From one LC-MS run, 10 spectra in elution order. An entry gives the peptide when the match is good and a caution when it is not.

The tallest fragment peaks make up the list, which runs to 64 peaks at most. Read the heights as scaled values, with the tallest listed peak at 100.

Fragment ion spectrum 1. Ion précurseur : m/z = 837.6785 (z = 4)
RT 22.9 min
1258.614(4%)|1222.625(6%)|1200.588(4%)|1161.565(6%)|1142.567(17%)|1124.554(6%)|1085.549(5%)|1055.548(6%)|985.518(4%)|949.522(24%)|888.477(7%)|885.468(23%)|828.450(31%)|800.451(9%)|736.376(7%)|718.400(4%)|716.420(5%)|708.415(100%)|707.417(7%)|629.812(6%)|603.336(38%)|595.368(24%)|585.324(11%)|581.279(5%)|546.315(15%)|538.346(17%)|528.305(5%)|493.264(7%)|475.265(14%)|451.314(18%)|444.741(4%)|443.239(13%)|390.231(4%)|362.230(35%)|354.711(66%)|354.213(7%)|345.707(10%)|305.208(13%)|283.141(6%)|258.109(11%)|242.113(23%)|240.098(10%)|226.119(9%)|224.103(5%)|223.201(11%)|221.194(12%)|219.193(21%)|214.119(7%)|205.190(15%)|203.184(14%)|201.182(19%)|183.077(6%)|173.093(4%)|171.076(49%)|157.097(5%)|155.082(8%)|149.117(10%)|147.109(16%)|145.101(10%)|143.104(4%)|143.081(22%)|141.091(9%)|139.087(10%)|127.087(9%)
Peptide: (+304.21)-GPSGPQGP(+15.99)SGP(+15.99)P(+15.99)GPK(+304.21)GNSGEP(+15.99)GAP(+15.99)GSK(+304.21)
Match confidence: 35%
Also possible: (+304.21)-GPSGPQGP(+15.99)SGPP(+15.99)GP(+15.99)K(+304.21)GNSGEP(+15.99)GAP(+15.99)GSK(+304.21) (35%)
The peaks do not settle the modification site.
Annotation, assuming the first: 451.314 -> y1 +K(+304.21) | 538.346 -> y2 +S | 595.368 -> y3 +G | 708.415 -> y4 +P(+15.99) | 354.711 -> y4²⁺ | 390.231 -> y5²⁺ +A | 949.522 -> y7 +P(+15.99)G | 475.265 -> y7²⁺ | 1222.625 -> y10 +SGE | 362.230 -> b1 +(+304.21)-G | 546.315 -> b3 +PS | 603.336 -> b4 +G | 828.450 -> b6 +PQ | 885.468 -> b7 +G | 1085.549 -> b9 +P(+15.99)S | 1142.567 -> b10 +G | 345.707 -> y4-H2O²⁺ | 528.305 -> b3-H2O | 585.324 -> b4-H2O | 1124.554 -> b10-H2O | 800.451 -> a6 | 127.087 -> internal GP-CO | 143.081 -> internal GP(+15.99)-CO | 155.082 -> internal GP | 171.076 -> internal GP(+15.99) | 224.103 -> internal PSG-H2O | 226.119 -> internal PQ | 240.098 -> internal GP(+15.99)S-H2O | 242.113 -> internal PSG | 258.109 -> internal GP(+15.99)S | 283.141 -> internal GPQ

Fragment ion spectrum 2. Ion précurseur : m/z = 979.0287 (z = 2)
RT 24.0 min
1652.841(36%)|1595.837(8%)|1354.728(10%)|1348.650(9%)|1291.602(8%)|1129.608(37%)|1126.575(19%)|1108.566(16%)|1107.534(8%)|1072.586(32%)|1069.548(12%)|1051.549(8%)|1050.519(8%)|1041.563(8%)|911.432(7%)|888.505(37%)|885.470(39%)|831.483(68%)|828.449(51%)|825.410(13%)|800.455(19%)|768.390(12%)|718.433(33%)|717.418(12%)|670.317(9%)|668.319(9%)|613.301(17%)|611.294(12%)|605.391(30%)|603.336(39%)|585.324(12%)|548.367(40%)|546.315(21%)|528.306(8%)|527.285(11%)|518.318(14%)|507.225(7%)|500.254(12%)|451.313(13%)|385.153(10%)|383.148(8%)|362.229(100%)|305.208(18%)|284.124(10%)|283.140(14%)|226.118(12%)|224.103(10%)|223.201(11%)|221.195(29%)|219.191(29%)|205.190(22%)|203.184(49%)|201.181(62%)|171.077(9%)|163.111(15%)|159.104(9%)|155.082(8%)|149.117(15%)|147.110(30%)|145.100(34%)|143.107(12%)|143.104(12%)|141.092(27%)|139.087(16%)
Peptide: (+304.21)-GPSGPQGPSGP(+15.99)P(+15.99)GPK(+304.21)
Match confidence: 90%
Also possible: nothing close
Formula: C71[13C]14H137N23[15N]2O27 | Bond coverage: 11 of 14 | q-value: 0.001
Annotation: 451.313 -> y1 +K(+304.21) | 548.367 -> y2 +P | 605.391 -> y3 +G | 718.433 -> y4 +P(+15.99) | 831.483 -> y5 +P(+15.99) | 888.505 -> y6 +G | 1072.586 -> y8 +PS | 1129.608 -> y9 +G | 1354.728 -> y11 +PQ | 1595.837 -> y14 +PSG | 362.229 -> b1 +(+304.21)-G | 546.315 -> b3 +PS | 603.336 -> b4 +G | 828.449 -> b6 +PQ | 885.470 -> b7 +G | 1069.548 -> b9 +PS | 1126.575 -> b10 +G | 528.306 -> b3-H2O | 585.324 -> b4-H2O | 1051.549 -> b9-H2O | 1108.566 -> b10-H2O | 518.318 -> a3 | 800.455 -> a6 | 1041.563 -> a9 | 155.082 -> internal GP | 226.118 -> internal PQ | 283.140 -> internal GPQ | 284.124 -> internal GP(+15.99)P(+15.99) | 305.208 -> tag ion

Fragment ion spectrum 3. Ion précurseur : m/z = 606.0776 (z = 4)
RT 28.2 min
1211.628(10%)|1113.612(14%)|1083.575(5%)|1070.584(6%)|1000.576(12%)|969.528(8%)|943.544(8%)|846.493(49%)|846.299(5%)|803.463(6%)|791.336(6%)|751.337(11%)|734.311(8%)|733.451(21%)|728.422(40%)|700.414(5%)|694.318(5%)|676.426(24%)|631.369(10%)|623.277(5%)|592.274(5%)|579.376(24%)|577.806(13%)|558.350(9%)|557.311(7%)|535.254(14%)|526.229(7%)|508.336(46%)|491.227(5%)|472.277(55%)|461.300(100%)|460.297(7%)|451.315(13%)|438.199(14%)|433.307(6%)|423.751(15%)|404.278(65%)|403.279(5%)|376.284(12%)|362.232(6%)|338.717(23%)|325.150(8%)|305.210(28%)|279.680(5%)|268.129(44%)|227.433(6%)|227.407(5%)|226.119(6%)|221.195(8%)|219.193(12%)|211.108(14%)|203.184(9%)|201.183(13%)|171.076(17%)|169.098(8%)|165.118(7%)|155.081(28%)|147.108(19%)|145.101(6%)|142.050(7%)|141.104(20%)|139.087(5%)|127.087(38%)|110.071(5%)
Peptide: (+304.21)-VGPP(+15.99)GPSGNAGPP(+15.99)GPP(+15.99)GPAGK(+304.21)
Match confidence: 75%
Also possible: nothing close
Annotation: 451.315 -> y1 +K(+304.21) | 508.336 -> y2 +G | 579.376 -> y3 +A | 676.426 -> y4 +P | 338.717 -> y4²⁺ | 733.451 -> y5 +G | 846.493 -> y6 +P(+15.99) | 423.751 -> y6²⁺ | 943.544 -> y7 +P | 472.277 -> y7²⁺ | 1000.576 -> y8 +G | 1113.612 -> y9 +P(+15.99) | 557.311 -> y9²⁺ | 404.278 -> b1 +(+304.21)-V | 461.300 -> b2 +G | 558.350 -> b3 +P | 728.422 -> b5 +P(+15.99)G | 969.528 -> b8 +PSG | 1083.575 -> b9 +N | 1211.628 -> b11 +AG | 376.284 -> a1 | 433.307 -> a2 | 127.087 -> internal GP-CO | 155.081 -> internal GP | 169.098 -> internal PA | 171.076 -> internal P(+15.99)G | 211.108 -> internal PP(+15.99) | 226.119 -> internal AGP | 268.129 -> internal GPP(+15.99) | 325.150 -> internal GPP(+15.99)G | 438.199 -> internal P(+15.99)GPP(+15.99)G | 305.210 -> tag ion

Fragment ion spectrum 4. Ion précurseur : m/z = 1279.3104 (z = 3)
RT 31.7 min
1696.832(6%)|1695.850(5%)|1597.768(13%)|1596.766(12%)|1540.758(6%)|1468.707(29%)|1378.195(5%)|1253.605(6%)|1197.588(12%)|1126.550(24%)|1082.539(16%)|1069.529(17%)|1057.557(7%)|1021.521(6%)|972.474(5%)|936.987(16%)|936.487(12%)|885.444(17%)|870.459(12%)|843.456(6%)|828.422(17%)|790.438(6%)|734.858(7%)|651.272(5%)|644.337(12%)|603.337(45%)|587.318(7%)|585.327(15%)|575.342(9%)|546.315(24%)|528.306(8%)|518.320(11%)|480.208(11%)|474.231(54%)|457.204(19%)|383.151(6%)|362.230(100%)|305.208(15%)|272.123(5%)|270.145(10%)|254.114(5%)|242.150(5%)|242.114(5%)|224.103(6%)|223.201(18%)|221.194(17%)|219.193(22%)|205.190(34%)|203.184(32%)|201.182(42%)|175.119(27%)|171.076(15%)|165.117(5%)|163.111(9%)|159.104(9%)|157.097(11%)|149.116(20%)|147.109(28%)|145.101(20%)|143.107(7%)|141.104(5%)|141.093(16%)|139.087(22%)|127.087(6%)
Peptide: (+304.21)-GPSGPP(+15.99)GPDGNK(+304.21)GEP(+15.99)GVVGAP(+15.99)GTAGPSGPSGLP(+15.99)GER
Match confidence: 70%
Also possible: nothing close
Annotation: 175.119 -> y1 +R | 474.231 -> y4 +P(+15.99)GE | 587.318 -> y5 +L | 644.337 -> y6 +G | 828.422 -> y8 +PS | 885.444 -> y9 +G | 972.474 -> y10 +S | 1069.529 -> y11 +P | 1126.550 -> y12 +G | 1197.588 -> y13 +A | 1468.707 -> y16 +P(+15.99)GT | 734.858 -> y16²⁺ | 1596.766 -> y18 +GA | 1695.850 -> y19 +V | 362.230 -> b1 +(+304.21)-G | 546.315 -> b3 +PS | 603.337 -> b4 +G | 870.459 -> b7 +PP(+15.99)G | 1082.539 -> b9 +PD | 1253.605 -> b11 +GN | 843.456 -> b12²⁺ +K(+304.21) | 936.487 -> b14²⁺ +GE | 1021.521 -> b16²⁺ +P(+15.99)G | 457.204 -> y4-NH3 | 528.306 -> b3-H2O | 585.327 -> b4-H2O | 518.320 -> a3 | 575.342 -> a4 | 157.097 -> internal GV | 171.076 -> internal P(+15.99)G | 224.103 -> internal PSG-H2O | 242.114 -> internal PSG | 254.114 -> internal P(+15.99)GT-H2O | 270.145 -> internal P(+15.99)GV | 272.123 -> internal P(+15.99)GT | 480.208 -> internal PP(+15.99)GPD | 936.987 -> b14²⁺ 13C | 1597.768 -> y18 13C

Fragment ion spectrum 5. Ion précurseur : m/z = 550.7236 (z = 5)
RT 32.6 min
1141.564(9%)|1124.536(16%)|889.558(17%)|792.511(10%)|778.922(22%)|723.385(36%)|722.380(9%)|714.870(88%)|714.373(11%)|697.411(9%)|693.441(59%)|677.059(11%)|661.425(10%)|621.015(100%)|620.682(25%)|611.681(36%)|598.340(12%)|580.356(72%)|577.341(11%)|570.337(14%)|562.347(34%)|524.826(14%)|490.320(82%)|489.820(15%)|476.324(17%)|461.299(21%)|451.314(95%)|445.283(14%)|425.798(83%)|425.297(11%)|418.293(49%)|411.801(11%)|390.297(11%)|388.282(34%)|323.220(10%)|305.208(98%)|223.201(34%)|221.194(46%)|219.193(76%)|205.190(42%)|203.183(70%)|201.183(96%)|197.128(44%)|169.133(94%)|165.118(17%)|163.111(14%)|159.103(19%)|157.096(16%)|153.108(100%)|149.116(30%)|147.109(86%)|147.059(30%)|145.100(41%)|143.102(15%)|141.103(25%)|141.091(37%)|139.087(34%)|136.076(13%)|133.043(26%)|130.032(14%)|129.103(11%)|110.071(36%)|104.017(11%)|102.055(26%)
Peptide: unidentified

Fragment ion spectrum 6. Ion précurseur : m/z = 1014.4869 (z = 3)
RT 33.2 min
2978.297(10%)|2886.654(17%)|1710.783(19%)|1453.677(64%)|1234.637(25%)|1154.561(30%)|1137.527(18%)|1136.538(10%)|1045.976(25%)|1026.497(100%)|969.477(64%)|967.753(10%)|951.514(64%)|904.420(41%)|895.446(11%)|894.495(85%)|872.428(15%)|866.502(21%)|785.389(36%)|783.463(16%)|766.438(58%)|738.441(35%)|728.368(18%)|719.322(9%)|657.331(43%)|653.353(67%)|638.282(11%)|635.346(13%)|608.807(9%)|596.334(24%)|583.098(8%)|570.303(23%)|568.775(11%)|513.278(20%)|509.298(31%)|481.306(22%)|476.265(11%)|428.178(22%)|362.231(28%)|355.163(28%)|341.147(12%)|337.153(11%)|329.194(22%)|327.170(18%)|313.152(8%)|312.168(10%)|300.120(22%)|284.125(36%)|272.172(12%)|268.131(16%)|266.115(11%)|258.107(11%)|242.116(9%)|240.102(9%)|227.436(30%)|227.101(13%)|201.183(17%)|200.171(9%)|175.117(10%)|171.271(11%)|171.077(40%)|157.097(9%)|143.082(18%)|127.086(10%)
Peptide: (+304.21)-GFSGLQGP(+15.99)P(+15.99)GPP(+15.99)GSP(+15.99)GEQGPSGASGP(+15.99)AGPR
Match confidence: 70%
Also possible: nothing close
Annotation: 175.117 -> y1 +R | 272.172 -> y2 +P | 329.194 -> y3 +G | 513.278 -> y5 +P(+15.99)A | 570.303 -> y6 +G | 657.331 -> y7 +S | 728.368 -> y8 +A | 785.389 -> y9 +G | 872.428 -> y10 +S | 969.477 -> y11 +P | 1026.497 -> y12 +G | 1154.561 -> y13 +Q | 1453.677 -> y16 +P(+15.99)GE | 1710.783 -> y19 +P(+15.99)GS | 904.420 -> y20²⁺ +P | 1045.976 -> y23²⁺ +P(+15.99)P(+15.99)G | 362.231 -> b1 +(+304.21)-G | 509.298 -> b2 +F | 596.334 -> b3 +S | 653.353 -> b4 +G | 766.438 -> b5 +L | 894.495 -> b6 +Q | 951.514 -> b7 +G | 1234.637 -> b10 +P(+15.99)P(+15.99)G | 312.168 -> y3-NH3 | 1136.538 -> y13-H2O | 1137.527 -> y13-NH3 | 568.775 -> y13-H2O²⁺ | 635.346 -> b4-H2O | 481.306 -> a2 | 738.441 -> a5 | 866.502 -> a6 | 143.082 -> internal GP(+15.99)-CO | 171.077 -> internal GP(+15.99) | 227.101 -> internal P(+15.99)P(+15.99) | 258.107 -> internal EQ | 268.131 -> internal P(+15.99)GP | 284.125 -> internal GP(+15.99)P(+15.99) | 300.120 -> internal P(+15.99)GE | 313.152 -> internal PSGA | 341.147 -> internal GP(+15.99)P(+15.99)G | 355.163 -> internal PP(+15.99)GS | 428.178 -> internal P(+15.99)GEQ

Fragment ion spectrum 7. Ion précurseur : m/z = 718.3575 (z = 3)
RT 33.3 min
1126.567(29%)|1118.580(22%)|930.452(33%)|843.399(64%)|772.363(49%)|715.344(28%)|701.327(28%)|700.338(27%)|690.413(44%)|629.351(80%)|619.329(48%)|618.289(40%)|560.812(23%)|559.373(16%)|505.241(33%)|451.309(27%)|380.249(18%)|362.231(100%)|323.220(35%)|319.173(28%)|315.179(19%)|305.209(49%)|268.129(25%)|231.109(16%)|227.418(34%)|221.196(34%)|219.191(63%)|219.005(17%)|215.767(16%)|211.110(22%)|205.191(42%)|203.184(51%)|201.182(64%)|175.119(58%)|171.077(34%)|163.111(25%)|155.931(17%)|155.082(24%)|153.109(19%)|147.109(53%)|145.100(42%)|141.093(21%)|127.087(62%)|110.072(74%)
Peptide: (+304.21)-GPP(+15.99)GPM(+15.99)GPP(+15.99)GLAGPP(+15.99)GESGR
Match confidence: 50%
Also possible: (+304.21)-GPP(+15.99)GP(+15.99)MGPP(+15.99)GLAGPP(+15.99)GESGR (10%); (+304.21)-GPP(+15.99)GPMGP(+15.99)P(+15.99)GLAGPP(+15.99)GESGR (10%)
The peaks do not settle the modification site.
Annotation, assuming the first: 175.119 -> y1 +R | 319.173 -> y3 +SG | 505.241 -> y5 +GE | 618.289 -> y6 +P(+15.99) | 715.344 -> y7 +P | 772.363 -> y8 +G | 843.399 -> y9 +A | 1126.567 -> y12 +P(+15.99)GL | 362.231 -> b1 +(+304.21)-G | 629.351 -> b4 +PP(+15.99)G | 930.452 -> b7 +PM(+15.99)G | 268.129 -> internal PP(+15.99)G

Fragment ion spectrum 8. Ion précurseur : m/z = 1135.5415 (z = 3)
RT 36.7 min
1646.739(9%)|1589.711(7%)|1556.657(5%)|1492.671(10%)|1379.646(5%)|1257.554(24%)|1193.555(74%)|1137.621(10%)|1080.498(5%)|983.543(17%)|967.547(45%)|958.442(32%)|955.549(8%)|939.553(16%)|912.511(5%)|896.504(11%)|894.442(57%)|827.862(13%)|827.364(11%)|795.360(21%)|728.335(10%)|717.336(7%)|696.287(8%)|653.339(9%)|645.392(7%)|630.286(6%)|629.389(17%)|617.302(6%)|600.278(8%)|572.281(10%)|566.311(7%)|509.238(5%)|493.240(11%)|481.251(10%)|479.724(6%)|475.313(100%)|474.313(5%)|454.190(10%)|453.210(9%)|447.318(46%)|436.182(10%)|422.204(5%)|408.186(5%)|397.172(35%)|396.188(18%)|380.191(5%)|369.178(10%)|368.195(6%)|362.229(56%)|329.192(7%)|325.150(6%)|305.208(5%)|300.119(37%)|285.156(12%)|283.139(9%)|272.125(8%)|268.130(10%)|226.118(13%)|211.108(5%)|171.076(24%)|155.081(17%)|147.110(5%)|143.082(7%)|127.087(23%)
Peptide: (+304.21)-GLPGPP(+15.99)GAP(+15.99)GPQGFQGPP(+15.99)GEP(+15.99)GEP(+15.99)GASGPM(+15.99)GPR
Match confidence: 25%
Also possible: (+304.21)-GLP(+15.99)GPP(+15.99)GAPGPQGFQGPP(+15.99)GEP(+15.99)GEP(+15.99)GASGPM(+15.99)GPR (5%)
The peaks do not settle the modification site.
Annotation, assuming the first: 329.192 -> y3 +GPR | 717.336 -> y7 | 958.442 -> y10 +P(+15.99)GA | 479.724 -> y10²⁺ | 1257.554 -> y13 +P(+15.99)GE | 1556.657 -> y16 +P(+15.99)GE | 827.364 -> y17²⁺ +P | 362.229 -> b1 +(+304.21)-G | 475.313 -> b2 +L | 629.389 -> b4 +PG | 896.504 -> b7 +PP(+15.99)G | 967.547 -> b8 +A | 1137.621 -> b10 +P(+15.99)G | 653.339 -> y7-CH4SO | 894.442 -> y10-CH4SO | 1080.498 -> y12-CH4SO | 1193.555 -> y13-CH4SO | 1492.671 -> y16-CH4SO | 1589.711 -> y17-CH4SO | 795.360 -> y17-CH4SO²⁺ | 1646.739 -> y18-CH4SO | 447.318 -> a2 | 939.553 -> a8 | 268.130 -> internal GPP(+15.99) | 283.139 -> internal GPQ | 300.119 -> internal P(+15.99)GE | 325.150 -> internal GPP(+15.99)G | 396.188 -> internal P(+15.99)GPQ | 397.172 -> internal PP(+15.99)GE | 422.204 -> internal PGPP(+15.99)G | 453.210 -> internal P(+15.99)GPQG | 493.240 -> internal PGPP(+15.99)GA | 509.238 -> internal PP(+15.99)GAP(+15.99)G | 600.278 -> internal P(+15.99)GPQGF | 827.862 -> y17²⁺ 13C

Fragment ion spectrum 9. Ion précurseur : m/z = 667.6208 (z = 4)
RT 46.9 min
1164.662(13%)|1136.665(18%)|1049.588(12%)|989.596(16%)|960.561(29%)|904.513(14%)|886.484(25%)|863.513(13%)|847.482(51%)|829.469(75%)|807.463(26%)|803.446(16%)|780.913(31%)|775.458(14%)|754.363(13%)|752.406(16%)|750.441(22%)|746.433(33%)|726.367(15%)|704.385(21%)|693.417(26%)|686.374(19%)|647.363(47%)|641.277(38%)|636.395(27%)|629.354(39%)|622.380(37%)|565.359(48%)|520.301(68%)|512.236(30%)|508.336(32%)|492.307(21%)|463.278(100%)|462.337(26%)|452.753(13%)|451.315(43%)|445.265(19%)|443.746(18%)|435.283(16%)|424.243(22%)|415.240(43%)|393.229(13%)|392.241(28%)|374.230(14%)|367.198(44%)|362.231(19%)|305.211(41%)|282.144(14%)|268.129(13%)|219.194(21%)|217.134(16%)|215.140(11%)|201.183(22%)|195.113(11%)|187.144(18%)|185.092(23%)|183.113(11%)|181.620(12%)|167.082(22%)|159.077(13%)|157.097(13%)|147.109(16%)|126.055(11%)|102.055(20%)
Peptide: (+304.21)-SAPSVTLFPPSTEE(+57.02)LNANK(+304.21)
Match confidence: 35%
Also possible: nothing close
Annotation: 451.315 -> y1 +K(+304.21) | 565.359 -> y2 +N | 636.395 -> y3 +A | 750.441 -> y4 +N | 863.513 -> y5 +L | 1049.588 -> y6 +E(+57.02) | 780.913 -> y11²⁺ | 392.241 -> b1 +(+304.21)-S | 463.278 -> b2 +A | 647.363 -> b4 +PS | 746.433 -> b5 +V | 847.482 -> b6 +T | 960.561 -> b7 +L | 445.265 -> b2-H2O | 629.354 -> b4-H2O | 829.469 -> b6-H2O | 435.283 -> a2 | 282.144 -> internal PPS | 512.236 -> internal PPSTE | 102.055 -> imm. E | 305.211 -> tag ion

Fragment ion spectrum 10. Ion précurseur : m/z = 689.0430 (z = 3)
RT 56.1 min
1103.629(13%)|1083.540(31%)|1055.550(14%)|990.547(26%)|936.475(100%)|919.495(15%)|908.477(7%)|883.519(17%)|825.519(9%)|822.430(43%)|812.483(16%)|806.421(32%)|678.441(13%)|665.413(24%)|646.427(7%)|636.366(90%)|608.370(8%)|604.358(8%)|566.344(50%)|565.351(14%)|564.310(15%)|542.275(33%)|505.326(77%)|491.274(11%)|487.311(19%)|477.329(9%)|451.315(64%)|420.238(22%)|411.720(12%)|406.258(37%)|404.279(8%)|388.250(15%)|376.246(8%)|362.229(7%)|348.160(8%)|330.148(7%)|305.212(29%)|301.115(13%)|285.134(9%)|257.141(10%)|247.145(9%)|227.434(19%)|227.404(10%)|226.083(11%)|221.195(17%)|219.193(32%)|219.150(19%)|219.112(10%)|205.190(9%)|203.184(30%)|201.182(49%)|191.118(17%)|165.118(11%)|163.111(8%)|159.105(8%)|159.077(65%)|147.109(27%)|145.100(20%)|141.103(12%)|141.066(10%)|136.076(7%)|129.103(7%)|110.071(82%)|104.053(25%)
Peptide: (+304.21)-TVME(+57.02)NFVAFVDK(+304.21)
Match confidence: 75%
Also possible: nothing close
Annotation: 451.315 -> y1 +K(+304.21) | 566.344 -> y2 +D | 665.413 -> y3 +V | 812.483 -> y4 +F | 883.519 -> y5 +A | 406.258 -> b1 +(+304.21)-T | 505.326 -> b2 +V | 636.366 -> b3 +M | 822.430 -> b4 +E(+57.02) | 936.475 -> b5 +N | 1083.540 -> b6 +F | 487.311 -> b2-H2O | 477.329 -> a2 | 608.370 -> a3 | 908.477 -> a5 | 1055.550 -> a6 | 191.118 -> internal AF-CO | 219.112 -> internal AF | 219.150 -> internal FV-CO | 247.145 -> internal FV | 301.115 -> internal E(+57.02)N | 104.053 -> imm. M | 305.212 -> tag ion

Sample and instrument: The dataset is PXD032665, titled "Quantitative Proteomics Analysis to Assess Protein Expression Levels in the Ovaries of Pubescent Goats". Taxonomy: Capra hircus. Recorded for this sample: strain: Anhui white goat; material: ovary; itraq mix: prepubertal and pubertal ovaries. The peptides come from proteins digested with trypsin. Measurements were performed with Q Exactive HF as the instrument.